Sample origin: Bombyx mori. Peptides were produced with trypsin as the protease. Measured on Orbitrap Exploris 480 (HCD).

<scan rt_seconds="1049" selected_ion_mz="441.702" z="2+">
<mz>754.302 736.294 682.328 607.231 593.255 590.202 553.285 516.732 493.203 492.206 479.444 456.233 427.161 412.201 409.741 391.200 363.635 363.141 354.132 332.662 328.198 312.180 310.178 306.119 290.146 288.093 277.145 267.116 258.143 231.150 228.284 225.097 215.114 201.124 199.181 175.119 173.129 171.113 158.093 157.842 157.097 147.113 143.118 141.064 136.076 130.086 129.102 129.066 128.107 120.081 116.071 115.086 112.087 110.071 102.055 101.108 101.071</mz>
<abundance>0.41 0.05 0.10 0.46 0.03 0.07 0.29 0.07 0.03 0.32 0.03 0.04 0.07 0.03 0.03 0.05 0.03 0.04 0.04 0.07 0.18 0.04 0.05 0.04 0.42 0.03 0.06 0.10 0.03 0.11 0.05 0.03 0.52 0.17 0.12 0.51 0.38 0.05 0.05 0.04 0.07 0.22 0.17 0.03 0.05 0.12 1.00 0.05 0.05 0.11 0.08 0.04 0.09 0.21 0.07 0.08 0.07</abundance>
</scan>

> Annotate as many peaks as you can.
101.108 is a1, 112.087 is immonium R-NH3, 120.081 is immonium F, 158.093 is y1-NH3, 175.119 is y1, 290.146 is y2, 391.200 is b3, 492.206 is y4, 590.202 is y5-NH3, 593.255 is b5, 607.231 is y5, 736.294 is y6-H2O, 754.302 is y6

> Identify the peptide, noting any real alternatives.
#1 KFN[Deamidated]SDDR: 99%

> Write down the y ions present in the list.
y1, y2, y4, y5 and y6.

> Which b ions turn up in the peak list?
b3 and b5.